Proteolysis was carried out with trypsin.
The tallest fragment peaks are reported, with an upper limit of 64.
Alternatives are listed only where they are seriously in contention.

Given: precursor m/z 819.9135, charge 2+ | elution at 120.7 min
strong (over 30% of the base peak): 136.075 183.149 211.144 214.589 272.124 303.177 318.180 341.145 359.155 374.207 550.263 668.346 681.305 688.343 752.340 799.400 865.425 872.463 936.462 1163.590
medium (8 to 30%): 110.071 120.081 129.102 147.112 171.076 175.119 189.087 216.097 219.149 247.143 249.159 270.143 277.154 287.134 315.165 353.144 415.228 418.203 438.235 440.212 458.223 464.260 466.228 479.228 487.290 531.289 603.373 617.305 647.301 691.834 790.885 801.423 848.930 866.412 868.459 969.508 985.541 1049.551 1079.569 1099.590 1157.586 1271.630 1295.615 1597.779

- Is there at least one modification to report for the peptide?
  Yes. The peptide carries the following: oxidation on M13.

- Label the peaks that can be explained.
  147.112 y1 +K; 479.228 y4 +M[Oxidation]QG; 550.263 y5 +A; 681.305 y6 +M; 752.340 y7 +A; 865.425 y8 +I; 936.462 y9 +A; 1049.551 y10 +L; 1163.590 y11 +N; 189.087 b2 +ST; 129.102 y1-H2O; 315.165 y3-NH3; 415.228 y4-CH4SO; 617.305 y6-CH4SO; 688.343 y7-CH4SO; 801.423 y8-CH4SO; 872.463 y9-CH4SO; 985.541 y10-CH4SO; 1099.590 y11-CH4SO; 171.076 b2-H2O; 272.124 b3-H2O; 359.155 b4-H2O; 458.223 b5-H2O

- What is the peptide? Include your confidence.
  STTSVNLAIAMAM[Oxidation]QGK, 0.99

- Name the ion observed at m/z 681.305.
  That peak, m/z 681.305, is y6: the last 6 residues (MAMQGK), charge 1+.